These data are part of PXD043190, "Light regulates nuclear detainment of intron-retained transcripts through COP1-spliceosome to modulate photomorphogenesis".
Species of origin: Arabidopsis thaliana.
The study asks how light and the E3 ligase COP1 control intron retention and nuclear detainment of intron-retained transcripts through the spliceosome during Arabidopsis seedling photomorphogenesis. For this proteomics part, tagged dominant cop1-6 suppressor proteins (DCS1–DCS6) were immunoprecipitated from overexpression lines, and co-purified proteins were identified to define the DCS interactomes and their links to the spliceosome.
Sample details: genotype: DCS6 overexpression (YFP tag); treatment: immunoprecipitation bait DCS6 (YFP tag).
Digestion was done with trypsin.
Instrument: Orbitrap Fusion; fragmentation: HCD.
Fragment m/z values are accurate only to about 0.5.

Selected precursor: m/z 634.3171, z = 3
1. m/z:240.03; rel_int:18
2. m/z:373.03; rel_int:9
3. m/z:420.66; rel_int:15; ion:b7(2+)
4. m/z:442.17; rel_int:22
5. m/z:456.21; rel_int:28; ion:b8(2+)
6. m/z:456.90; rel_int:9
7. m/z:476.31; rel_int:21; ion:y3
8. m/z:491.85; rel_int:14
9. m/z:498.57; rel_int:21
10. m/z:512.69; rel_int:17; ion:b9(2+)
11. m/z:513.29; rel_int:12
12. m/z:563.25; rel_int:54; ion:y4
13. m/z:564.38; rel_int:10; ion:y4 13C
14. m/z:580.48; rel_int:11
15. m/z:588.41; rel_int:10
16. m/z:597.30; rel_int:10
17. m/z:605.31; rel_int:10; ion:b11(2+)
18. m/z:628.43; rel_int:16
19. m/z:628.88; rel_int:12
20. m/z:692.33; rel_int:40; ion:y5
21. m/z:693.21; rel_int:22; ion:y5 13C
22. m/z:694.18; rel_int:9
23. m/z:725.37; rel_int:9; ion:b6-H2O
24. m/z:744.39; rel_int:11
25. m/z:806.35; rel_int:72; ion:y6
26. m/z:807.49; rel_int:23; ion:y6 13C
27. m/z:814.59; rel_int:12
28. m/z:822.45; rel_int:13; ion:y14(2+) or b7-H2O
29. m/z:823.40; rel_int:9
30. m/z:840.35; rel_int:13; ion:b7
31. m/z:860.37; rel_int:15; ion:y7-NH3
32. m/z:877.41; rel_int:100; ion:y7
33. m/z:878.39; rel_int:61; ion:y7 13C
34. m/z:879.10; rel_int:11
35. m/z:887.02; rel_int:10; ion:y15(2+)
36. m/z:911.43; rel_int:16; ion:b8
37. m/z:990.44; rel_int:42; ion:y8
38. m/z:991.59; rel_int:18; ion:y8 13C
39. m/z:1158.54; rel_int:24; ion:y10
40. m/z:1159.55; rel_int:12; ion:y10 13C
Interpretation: KELEKDPALANESWDR
Probability: 99%
Modified residues: none
Elemental formula: C82H129N23O29
Monoisotopic mass: 1899.9327 Da
Precursor error: -1.7 ppm
Measured neutral mass: 1899.929 Da
Residues whose order the peaks leave open: E2-D6, W14-R16